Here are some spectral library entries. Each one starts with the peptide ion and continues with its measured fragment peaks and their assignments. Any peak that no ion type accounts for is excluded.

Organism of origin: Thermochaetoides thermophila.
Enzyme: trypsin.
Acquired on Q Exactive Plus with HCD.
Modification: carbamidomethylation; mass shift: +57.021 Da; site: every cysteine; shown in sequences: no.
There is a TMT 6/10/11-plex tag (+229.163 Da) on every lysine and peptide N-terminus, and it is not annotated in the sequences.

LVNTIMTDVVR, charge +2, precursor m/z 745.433
104.05:5 (imm(M))
158.09:7 (y1-17)
175.12:67 (y1)
230.17:100 (tag ion)
257.16:15 (y2-17)
274.19:7 (y2)
315.26:41 (a1)
343.25:74 (b1)
348.12:8 (internal MTD)
373.25:95 (y3)
414.33:10 (a2)
442.32:39 (b2)
556.36:23 (b3)
629.42:7 (a4)
639.40:7 (b4-18)
657.41:44 (b4)
720.37:16 (y6)
736.43:17 (prec-18(2+))
736.92:32 (prec-17(2+))
742.50:7 (a5)
752.48:7 (b5-18)
770.50:55 (b5)
833.45:20 (y7)
901.54:32 (b6)
934.50:16 (y8)
1002.59:10 (b7)
1031.52:8 (y9-17)
1048.54:53 (y9)
1100.59:6 (b8-17)
1117.61:76 (b8)
1147.61:63 (y10)
1216.68:15 (b9)
Estimated confidence: confident, 99%

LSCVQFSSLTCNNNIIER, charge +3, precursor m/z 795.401
101.07:7 (imm(Q))
120.08:46 (imm(F))
175.12:24 (y1)
230.17:32 (tag ion)
304.16:15 (y2)
343.25:6 (b1)
417.24:24 (y3)
530.33:10 (y4)
590.32:56 (b3)
644.37:12 (y5)
661.39:11 (a4)
689.38:61 (b4)
758.41:14 (y6)
789.45:9 (a5)
817.44:100 (b5)
872.46:31 (y7)
964.51:23 (b6)
1032.49:44 (y8)
1051.54:16 (b7)
1116.51:9 (y9-17)
1120.57:22 (b8-18)
1133.53:65 (y9)
1138.57:12 (b8)
1246.62:14 (y10)
1333.65:14 (y11)
1420.68:11 (y12)
Estimated confidence: confident, 99%

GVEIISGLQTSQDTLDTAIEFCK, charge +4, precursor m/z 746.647
120.08:18 (imm(F))
133.04:6 (imm(C(cam)))
230.17:21 (tag ion)
243.13:8 (internal EI)
244.09:6 (internal QD)
268.66:12 (y2(2+))
342.19:9 (y3(2+))
376.27:84 (y1)
515.30:30 (b3)
536.31:88 (y2)
628.39:83 (b4)
683.37:96 (y3)
741.47:55 (b5)
794.41:13 (y4-18)
812.42:100 (y4)
828.50:31 (b6)
867.52:16 (b7-18)
885.52:90 (b7)
925.50:42 (y5)
970.61:7 (a8)
996.54:15 (y6)
998.61:45 (b8)
1097.59:7 (y7)
1126.67:24 (b9)
1212.61:14 (y8)
1227.71:8 (b10)
Estimated confidence: confident, 99%

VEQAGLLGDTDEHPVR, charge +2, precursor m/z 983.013
110.07:14 (imm(H))
169.13:5 (internal PV-28)
175.12:23 (y1)
197.13:5 (internal PV)
230.17:57 (tag ion)
301.24:29 (a1)
329.24:40 (b1)
354.21:17 (y3-17)
371.24:25 (y3)
430.28:9 (a2)
458.28:49 (b2)
491.27:5 (y4-17)
508.30:67 (y4)
558.34:11 (a3)
586.34:42 (b3)
629.38:7 (a4)
637.34:100 (y5)
657.38:37 (b4)
714.40:29 (b5)
797.89:9 (b13(2+))
799.49:15 (a6)
827.48:41 (b6)
836.39:5 (y7-17)
853.41:72 (y7)
895.95:8 (b15(2+))
940.56:38 (b7)
974.01:25 (prec-18(2+))
974.50:70 (prec-17(2+))
997.58:10 (b8)
1025.47:32 (y9)
1112.61:54 (b9)
1138.54:31 (y10)
1251.63:11 (y11)
1308.65:35 (y12)
1328.69:60 (b11)
1379.69:33 (y13)
1457.73:32 (b12)
1490.73:10 (y14-17)
1507.75:17 (y14)
1594.79:12 (b13)
1619.77:5 (y15-17)
1636.79:24 (y15)
Estimated confidence: confident, 99%